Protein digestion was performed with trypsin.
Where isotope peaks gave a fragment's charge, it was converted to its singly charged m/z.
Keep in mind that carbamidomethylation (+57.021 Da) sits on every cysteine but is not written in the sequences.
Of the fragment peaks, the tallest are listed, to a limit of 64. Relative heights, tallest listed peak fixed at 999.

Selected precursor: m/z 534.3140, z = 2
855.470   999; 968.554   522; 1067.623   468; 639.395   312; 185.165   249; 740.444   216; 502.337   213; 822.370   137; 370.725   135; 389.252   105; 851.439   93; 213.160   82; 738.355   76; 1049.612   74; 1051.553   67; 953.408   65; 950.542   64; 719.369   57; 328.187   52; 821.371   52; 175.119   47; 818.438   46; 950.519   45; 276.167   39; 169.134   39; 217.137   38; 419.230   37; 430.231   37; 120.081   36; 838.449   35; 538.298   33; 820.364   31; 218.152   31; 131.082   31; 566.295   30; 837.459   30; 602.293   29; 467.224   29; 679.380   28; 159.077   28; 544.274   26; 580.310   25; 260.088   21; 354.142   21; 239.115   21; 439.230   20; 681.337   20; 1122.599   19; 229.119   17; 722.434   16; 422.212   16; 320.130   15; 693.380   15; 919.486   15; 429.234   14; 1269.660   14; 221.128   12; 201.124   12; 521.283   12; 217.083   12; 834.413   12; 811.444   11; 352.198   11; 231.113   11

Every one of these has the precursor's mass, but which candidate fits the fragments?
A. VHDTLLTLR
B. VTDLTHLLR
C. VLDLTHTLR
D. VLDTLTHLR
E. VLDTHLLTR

E, that is, VLDTHLLTR.

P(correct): 99%
Fragment assignments: 175.119 y1; 185.165 a2; 201.124 int. LD-CO; 213.160 b2; 217.083 int. DT; 229.119 int. LD; 239.115 int. TH; 276.167 y2; 328.187 b3; 352.198 int. THL; 354.142 int. DTH; 370.725 y6 2+; 389.252 y3; 419.230 y7-H2O 2+; 429.234 b4; 467.224 int. LDTH; 502.337 y4; 538.298 a5; 566.295 b5; 639.395 y5; 679.380 b6; 722.434 y6-H2O; 740.444 y6; 837.459 y7-H2O; 838.449 y7-NH3; 855.470 y7; 950.542 y8-H2O; 968.554 y8; 1067.623 parent